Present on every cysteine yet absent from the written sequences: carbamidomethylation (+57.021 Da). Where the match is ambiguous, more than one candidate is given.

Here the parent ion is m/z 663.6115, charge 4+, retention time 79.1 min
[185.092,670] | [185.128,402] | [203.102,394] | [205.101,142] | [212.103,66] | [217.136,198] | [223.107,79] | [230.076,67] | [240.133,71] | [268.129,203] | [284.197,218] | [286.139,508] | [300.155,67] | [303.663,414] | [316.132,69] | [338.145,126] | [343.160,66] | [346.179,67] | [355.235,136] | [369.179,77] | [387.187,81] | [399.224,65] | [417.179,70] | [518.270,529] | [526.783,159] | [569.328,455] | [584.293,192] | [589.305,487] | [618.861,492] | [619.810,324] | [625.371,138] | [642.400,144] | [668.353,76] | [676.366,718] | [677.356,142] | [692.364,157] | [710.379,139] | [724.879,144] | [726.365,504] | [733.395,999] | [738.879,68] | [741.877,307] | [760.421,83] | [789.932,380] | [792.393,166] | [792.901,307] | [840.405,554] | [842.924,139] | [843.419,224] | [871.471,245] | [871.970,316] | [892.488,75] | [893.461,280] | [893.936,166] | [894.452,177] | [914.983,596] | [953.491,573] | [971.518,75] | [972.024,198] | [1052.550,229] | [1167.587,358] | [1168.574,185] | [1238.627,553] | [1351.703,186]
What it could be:
#1 LAVAPNGSISYINDVSASIHPITRR (confidence 0.99)
Chemical formula: C116H191N35O36
Calculated monoisotopic mass: 2650.4191 Da
Share of listed intensity explained: 37%
From protein: Ribonucleoside-diphosphate reductase (nrdE, A0AAX1K5T3)
Residues: 576-600
Residues whose order the peaks leave open: L1-A2, P5-S8, S16-H20, P21-R25
Matched peaks: 185.128 -> b2, 284.197 -> b3, 343.160 -> int. IND, 355.235 -> b4, 569.328 -> y10^2, 618.861 -> y11^2, 625.371 -> y5-NH3, 642.400 -> y5, 676.366 -> y12^2, 692.364 -> b8-H2O, 710.379 -> b8, 724.879 -> y13-NH3^2, 733.395 -> y13^2, 789.932 -> y14^2, 871.471 -> y15^2, 871.970 -> y15^2 M+1, 892.488 -> b10-H2O, 893.461 -> b10-NH3, 914.983 -> y16^2, 971.518 -> y17^2
Probably mixed in: TTTTTMIADVLNHAGQSAR [z=3] - 203.102 -> b2, 518.270 -> y5, 589.305 -> y6, 726.365 -> y7, 840.405 -> y8, 953.491 -> y9, 1052.550 -> y10, 1167.587 -> y11, 1238.627 -> y12, 1351.703 -> y13

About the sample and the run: Taxonomy: Streptococcus mutans serotype C. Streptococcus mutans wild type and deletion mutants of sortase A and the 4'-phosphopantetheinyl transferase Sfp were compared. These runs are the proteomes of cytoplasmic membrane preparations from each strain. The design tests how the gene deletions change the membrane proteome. The protease used was trypsin. Mass spectrometer: Q Exactive HF.